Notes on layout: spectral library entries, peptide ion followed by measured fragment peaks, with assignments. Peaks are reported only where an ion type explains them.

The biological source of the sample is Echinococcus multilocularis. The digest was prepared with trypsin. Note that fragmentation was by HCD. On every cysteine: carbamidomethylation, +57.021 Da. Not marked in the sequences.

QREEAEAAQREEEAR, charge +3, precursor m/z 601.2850
158.092 : 8% y1-NH3
175.119 : 33% y1
246.156 : 82% y2
268.140 : 8% b2-NH3
375.198 : 7% y3
504.240 : 7% y4
530.262 : 37% y9 2+
543.254 : 7% b4
594.783 : 7% y10 2+
595.282 : 100% precursor-H2O 3+
630.299 : 17% y11 2+
694.823 : 7% y12 2+
695.320 : 8% y12 2+ iso1
714.329 : 14% b12 2+
743.329 : 21% b6
759.344 : 19% y13 2+
769.845 : 13% b13-H2O 2+
770.341 : 19% b13-NH3 2+
772.356 : 8% y6-NH3
778.851 : 56% b13 2+
814.371 : 24% b7
885.404 : 6% b8
900.422 : 6% y7-NH3
How sure: 0.99